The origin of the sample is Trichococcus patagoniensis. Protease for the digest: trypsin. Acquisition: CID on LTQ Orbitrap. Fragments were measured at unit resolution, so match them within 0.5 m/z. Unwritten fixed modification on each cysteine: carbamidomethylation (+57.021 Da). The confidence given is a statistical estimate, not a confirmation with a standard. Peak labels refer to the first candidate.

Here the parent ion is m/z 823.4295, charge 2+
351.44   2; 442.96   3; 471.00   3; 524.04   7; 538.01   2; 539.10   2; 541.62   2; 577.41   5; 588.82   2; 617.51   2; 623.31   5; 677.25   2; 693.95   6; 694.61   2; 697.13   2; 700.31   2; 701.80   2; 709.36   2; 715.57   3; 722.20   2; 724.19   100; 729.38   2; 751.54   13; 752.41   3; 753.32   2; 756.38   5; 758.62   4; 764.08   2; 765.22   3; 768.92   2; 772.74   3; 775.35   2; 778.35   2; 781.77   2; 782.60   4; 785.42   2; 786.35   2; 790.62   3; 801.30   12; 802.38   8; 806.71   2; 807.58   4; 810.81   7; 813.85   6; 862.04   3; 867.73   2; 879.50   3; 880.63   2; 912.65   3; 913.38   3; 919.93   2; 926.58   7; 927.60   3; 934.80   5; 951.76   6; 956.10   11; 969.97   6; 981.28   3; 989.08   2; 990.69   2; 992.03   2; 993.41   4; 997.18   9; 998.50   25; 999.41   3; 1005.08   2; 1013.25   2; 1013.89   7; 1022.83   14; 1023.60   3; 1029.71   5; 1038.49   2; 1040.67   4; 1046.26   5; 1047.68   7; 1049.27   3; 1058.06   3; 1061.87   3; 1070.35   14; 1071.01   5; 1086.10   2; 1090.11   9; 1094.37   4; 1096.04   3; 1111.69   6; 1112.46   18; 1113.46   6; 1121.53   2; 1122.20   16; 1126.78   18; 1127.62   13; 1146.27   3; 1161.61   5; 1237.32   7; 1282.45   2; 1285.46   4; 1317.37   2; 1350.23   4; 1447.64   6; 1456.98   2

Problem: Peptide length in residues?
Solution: 15 residues in total.

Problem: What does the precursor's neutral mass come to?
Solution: Take the m/z, subtract 1.00728, multiply what remains by 2, and you get 1644.844 Da.

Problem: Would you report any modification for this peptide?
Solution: None to report.

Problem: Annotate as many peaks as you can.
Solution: 524.04 (y(4)) | 623.31 (y(5) +V) | 993.41 (y(9)) | 1237.32 (y(11) +ED) | 1447.64 (y(13) +PL) | 724.19 (y(13)²⁺) | 1122.20 (b(11)) | 1285.46 (b(12) +Y)

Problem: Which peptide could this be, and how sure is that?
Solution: VVPLEDEVAAVYADR
Confidence: 99%
Also possible: none found